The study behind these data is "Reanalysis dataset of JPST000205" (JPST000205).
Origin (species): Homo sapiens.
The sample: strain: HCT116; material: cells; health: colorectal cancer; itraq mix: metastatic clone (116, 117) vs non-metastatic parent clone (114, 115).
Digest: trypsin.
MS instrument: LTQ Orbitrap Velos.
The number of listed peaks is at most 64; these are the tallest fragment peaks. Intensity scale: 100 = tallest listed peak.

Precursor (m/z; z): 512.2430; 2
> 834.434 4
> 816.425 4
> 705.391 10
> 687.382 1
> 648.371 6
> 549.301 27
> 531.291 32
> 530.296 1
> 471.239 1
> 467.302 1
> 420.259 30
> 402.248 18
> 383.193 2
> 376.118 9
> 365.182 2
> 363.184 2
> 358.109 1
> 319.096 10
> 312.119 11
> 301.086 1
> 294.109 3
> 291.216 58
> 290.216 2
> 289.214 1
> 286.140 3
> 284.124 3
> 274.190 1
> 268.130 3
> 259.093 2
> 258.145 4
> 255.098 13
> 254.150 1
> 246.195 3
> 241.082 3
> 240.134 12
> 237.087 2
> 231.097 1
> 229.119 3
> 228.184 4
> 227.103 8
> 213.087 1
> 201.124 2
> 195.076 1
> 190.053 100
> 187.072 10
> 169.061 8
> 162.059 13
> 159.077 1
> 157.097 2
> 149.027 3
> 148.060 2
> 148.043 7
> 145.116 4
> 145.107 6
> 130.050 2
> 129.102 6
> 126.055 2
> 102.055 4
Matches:
1) (+42.01)-M(+15.99)EGVEEK(+144.10) 99%
Modified residues: acetylation on the N-terminus, oxidation on M1 and an iTRAQ 4-plex tag on K7 | Monoisotopic mass: 1022.4712 Da | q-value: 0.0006 | Organism: Homo sapiens
Fragment matches:
mz,ion
190.053,b1
291.216,y1
531.291,y3-H2O
420.259,y2
549.301,y3
402.248,y2-H2O
255.098,b2-CH4SO
162.059,a1
312.119,b3-CH4SO
705.391,y5
319.096,b2
187.072,internal EG
376.118,b3
169.061,internal EG-H2O
648.371,y4
129.102,internal GV-CO
816.425,y6-H2O
102.055,E immonium
834.434,y6
241.082,internal EE-H2O
268.130,internal EGV-H2O
229.119,internal VE
286.140,internal EGV
157.097,internal GV
201.124,internal VE-CO
259.093,internal EE
358.109,b3-H2O
687.382,y5-H2O
159.077,internal EG-CO
231.097,internal EE-CO
274.190,y1-NH3
301.086,b2-H2O